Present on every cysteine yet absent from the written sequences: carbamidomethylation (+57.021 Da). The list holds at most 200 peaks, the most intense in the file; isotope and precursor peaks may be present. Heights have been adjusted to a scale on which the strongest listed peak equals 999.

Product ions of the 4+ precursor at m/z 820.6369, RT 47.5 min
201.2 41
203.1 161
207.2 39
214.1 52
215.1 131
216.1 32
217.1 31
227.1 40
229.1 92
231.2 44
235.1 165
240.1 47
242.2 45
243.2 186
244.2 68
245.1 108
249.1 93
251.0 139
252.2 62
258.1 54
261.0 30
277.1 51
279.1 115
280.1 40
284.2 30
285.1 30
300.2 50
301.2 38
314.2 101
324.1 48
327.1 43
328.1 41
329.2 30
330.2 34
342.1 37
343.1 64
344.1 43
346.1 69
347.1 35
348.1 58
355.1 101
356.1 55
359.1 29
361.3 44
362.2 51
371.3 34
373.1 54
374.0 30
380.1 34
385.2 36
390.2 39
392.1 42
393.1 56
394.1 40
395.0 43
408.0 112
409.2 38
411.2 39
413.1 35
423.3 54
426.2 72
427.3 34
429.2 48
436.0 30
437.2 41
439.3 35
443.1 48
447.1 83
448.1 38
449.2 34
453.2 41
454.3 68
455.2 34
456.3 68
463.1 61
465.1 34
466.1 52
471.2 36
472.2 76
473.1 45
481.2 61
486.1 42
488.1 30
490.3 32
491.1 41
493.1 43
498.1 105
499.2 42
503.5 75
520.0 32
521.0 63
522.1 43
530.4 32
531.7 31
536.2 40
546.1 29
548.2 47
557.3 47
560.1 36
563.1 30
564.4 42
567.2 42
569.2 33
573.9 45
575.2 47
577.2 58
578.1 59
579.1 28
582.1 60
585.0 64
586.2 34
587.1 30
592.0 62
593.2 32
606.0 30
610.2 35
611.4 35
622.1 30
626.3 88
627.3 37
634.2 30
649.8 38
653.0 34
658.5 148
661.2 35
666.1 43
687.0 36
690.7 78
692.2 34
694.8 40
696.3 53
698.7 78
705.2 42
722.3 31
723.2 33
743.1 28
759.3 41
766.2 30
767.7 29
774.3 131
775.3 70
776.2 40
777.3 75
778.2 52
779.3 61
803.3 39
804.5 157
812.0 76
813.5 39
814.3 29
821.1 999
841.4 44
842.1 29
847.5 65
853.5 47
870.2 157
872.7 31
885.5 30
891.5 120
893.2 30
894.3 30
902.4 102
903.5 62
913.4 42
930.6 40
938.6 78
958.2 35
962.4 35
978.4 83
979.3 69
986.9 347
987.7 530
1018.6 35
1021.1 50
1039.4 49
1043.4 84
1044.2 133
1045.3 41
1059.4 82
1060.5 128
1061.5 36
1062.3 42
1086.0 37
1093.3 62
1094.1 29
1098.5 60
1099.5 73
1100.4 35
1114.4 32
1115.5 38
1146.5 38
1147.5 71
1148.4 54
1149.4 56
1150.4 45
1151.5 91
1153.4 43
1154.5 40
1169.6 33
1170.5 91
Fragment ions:
y(3)	361.3
y(4)	498.1
y(6)	774.3
y(7)	902.4
y(8)	1039.4
y(9)	1153.4
y(15)++	938.6
y(16)++	986.9
y(18)++	1093.3
b(2)	203.1
b(4)	447.1
b(4)-H2O	429.2
b(3)-H2O or y(5)++	314.2
y(4) iso1	499.2
y(6) iso1	775.3
y(7) iso1	903.5
Matches:
1) TTEDYIEQDVLPHIDDIENHQFEHSVR 0.99
PTMs: none | Molecular formula: C142H211N39O51 | Theoretical neutral mass: 3278.5116 Da | Error: +2.1 ppm | Explained intensity: 12% | Bonds covered: 11 of 26 | Observed mass: 3278.518 Da

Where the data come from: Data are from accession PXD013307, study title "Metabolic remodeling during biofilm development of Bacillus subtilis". Organism of origin: Bacillus subtilis subsp. subtilis NCIB 3610 = ATCC 6051 = DSM 10. The proteins had been digested by trypsin. Fragment ions were generated by HCD. Fragment m/z values are accurate only to about 0.5.